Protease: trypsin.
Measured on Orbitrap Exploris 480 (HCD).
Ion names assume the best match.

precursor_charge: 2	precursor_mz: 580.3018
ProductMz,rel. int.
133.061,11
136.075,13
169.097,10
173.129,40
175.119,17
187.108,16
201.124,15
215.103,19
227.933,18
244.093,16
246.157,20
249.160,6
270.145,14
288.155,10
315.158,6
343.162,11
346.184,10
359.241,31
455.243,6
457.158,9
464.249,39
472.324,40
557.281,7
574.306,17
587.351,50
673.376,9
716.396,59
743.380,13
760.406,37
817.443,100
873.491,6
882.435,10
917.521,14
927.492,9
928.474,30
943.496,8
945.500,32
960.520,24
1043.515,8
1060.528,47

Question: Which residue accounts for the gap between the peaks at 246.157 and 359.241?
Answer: A residue mass of 113.084, that of leucine or isoleucine (L/I), matches the observed gap of 113.084.

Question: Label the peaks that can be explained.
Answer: {"817.443": "y7", "716.396": "y6", "587.351": "y5", "1060.528": "y9", "472.324": "y4", "464.249": "y8-H2O²⁺", "945.500": "y8", "359.241": "y3", "928.474": "y8-NH3", "246.157": "y2", "215.103": "b2", "175.119": "y1", "244.093": "DQ internal", "187.108": "a2", "343.162": "b3", "927.492": "y8-H2O"}

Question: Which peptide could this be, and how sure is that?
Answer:
- VDQTEDILAR (confidence 0.99)

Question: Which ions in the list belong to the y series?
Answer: y1, y2, y3, y4, y5, y6, y7, y8 and y9.

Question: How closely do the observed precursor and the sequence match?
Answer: +0.8 ppm, based on a calculated m/z of 580.3013.

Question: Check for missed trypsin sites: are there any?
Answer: No site was missed.